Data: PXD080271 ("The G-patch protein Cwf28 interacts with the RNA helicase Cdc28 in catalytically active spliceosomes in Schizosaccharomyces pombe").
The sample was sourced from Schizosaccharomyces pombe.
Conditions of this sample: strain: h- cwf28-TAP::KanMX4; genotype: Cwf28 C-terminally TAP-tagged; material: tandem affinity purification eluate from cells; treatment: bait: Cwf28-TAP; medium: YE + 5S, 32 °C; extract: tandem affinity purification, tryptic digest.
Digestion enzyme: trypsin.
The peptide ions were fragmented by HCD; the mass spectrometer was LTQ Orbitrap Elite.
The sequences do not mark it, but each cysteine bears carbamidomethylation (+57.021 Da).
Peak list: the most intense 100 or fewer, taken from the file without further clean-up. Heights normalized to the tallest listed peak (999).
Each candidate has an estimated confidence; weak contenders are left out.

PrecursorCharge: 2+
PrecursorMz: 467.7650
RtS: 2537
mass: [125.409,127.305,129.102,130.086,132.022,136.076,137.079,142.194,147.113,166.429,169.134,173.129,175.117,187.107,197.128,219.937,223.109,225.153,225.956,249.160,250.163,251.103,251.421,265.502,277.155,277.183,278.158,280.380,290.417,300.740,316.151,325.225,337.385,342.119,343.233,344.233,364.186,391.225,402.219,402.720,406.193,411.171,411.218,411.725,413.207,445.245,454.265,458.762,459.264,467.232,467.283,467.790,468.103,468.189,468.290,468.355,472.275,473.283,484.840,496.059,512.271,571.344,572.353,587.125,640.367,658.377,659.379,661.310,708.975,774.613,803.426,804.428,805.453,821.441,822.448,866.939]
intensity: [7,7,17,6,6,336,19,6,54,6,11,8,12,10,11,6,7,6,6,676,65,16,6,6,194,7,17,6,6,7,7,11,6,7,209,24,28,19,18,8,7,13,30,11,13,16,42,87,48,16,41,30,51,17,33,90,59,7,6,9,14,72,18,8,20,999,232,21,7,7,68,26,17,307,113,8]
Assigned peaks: 147.113 -> y1+; 343.233 -> y3+; 472.275 -> y4+; 571.344 -> y5+; 658.377 -> y6+; 821.441 -> y7+; 411.218 -> y7++; 277.155 -> b2+; 364.186 -> b3+; 129.102 -> y1-H2O+; 130.086 -> y1-NH3+; 325.225 -> y3-H2O+; 454.265 -> y4-H2O+; 640.367 -> y6-H2O+; 803.426 -> y7-H2O+; 402.219 -> y7-H2O++; 445.245 -> b4-H2O+; 249.160 -> a2+; 458.762 -> parent-H2O++; 169.134 -> int PV-CO; 187.107 -> int SV; 197.128 -> int PV; 223.109 -> int YS-CO; 251.103 -> int YS; 316.151 -> int SVE; 136.076 -> imm(Y); 137.079 -> imm(Y) isotope; 250.163 -> a2+ isotope; 278.158 -> b2+ isotope; 344.233 -> y3+ isotope; 402.720 -> y7-H2O++ isotope; 459.264 -> parent-H2O++ isotope; 473.283 -> y4+ isotope; 659.379 -> y6+ isotope; 804.428 -> y7-H2O+ isotope; 822.448 -> y7+ isotope
Proposed peptide: LYSVEPVK (prob. 0.99)
Mods: none | Error: -1.8 ppm | Share of listed intensity explained: 87% | Bonds covered: 6 of 7 | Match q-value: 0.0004 | Precursor neutral mass: 933.515 Da | Residues the ladder does not order: P6-V7